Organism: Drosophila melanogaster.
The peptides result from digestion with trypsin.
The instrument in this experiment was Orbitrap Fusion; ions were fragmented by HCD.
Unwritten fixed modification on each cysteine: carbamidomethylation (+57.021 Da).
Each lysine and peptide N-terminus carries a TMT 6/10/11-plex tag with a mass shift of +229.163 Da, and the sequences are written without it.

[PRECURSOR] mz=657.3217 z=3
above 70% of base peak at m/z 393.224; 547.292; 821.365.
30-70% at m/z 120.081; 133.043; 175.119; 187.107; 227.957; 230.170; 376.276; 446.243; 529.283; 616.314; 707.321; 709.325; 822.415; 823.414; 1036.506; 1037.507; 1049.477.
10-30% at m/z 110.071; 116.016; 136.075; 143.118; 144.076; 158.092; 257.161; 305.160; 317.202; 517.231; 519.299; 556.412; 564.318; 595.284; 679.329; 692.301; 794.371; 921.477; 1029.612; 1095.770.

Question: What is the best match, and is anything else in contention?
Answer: SETCNIDVINSDAFR
Certainty: 0.99

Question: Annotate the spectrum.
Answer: 175.119 y1, 393.224 y3, 595.284 y5, 709.325 y6, 822.415 y7, 921.477 y8, 1036.506 y9, 317.202 b1, 446.243 b2, 547.292 b3, 707.321 b4, 821.365 b5, 1049.477 b7, 158.092 y1-NH3, 305.160 y2-NH3, 692.301 y6-NH3, 529.283 b3-H2O, 519.299 a3, 679.329 a4, 120.081 imm(F), 133.043 imm(C(cam)), 230.170 cleaved tag, 823.414 y7 iso1, 1037.507 y9 iso1

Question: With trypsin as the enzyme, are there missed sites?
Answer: Missed sites: 0.

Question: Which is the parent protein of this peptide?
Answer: RE15579p (tyn, Q8MS37), residues 408 to 422 (other genes whose proteins hold it: 1).

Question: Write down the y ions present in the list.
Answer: y1, y3, y5, y6, y7, y8 and y9.

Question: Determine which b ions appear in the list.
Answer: b1, b2, b3, b4, b5 and b7.